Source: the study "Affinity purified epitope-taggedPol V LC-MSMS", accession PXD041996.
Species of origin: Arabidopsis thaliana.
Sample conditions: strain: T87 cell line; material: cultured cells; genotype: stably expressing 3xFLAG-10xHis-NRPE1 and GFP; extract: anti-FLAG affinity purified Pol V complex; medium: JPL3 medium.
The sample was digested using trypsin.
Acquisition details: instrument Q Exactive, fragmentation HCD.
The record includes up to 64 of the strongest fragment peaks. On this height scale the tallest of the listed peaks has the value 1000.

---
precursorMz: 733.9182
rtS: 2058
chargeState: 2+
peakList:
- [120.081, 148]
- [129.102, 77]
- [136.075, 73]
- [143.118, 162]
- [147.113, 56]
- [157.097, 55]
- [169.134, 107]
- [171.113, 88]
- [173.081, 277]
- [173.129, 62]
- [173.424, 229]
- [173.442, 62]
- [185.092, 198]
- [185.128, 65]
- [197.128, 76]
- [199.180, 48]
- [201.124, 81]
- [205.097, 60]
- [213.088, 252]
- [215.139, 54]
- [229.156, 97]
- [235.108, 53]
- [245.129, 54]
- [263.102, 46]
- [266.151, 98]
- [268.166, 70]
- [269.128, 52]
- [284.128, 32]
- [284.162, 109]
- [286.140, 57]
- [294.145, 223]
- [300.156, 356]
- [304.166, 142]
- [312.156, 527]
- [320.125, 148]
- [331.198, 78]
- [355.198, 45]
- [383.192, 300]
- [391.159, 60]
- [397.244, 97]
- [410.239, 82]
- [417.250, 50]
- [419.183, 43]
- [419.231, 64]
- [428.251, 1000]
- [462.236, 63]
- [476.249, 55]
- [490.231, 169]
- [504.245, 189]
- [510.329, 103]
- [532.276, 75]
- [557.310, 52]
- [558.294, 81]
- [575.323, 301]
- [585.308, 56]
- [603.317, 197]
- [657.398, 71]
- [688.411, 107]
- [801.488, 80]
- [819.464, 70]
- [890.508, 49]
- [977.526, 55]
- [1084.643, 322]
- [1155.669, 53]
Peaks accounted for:
  147.113 y1
  331.198 y3
  428.251 y4
  575.323 y5
  688.411 y6
  801.488 y7
  1084.643 y10
  1155.669 y11
  213.088 b2
  312.156 b3
  383.192 b4
  129.102 y1-18
  410.239 y4-18
  557.310 y5-18
  558.294 y5-17
  294.145 b3-18
  462.236 b5-18
  185.092 a2
  284.162 a3
  355.198 a4
  143.118 int. VA-28
  169.134 int. PV-28
  171.113 int. VA
  197.128 int. PV
  245.129 int. FP
  268.166 int. PVA
  397.244 int. PSVL
  510.329 int. PSVLL
  657.398 int. PSVLLF
  120.081 immonium F
Rank 1: DPVAPSVLLFPPSK
Confidence: firm
Formula: C70H111N15O19
Calculated mass: 1465.8181 Da
Error: +2.6 ppm
Explained intensity: 60%
Cleavages seen: 9 of 13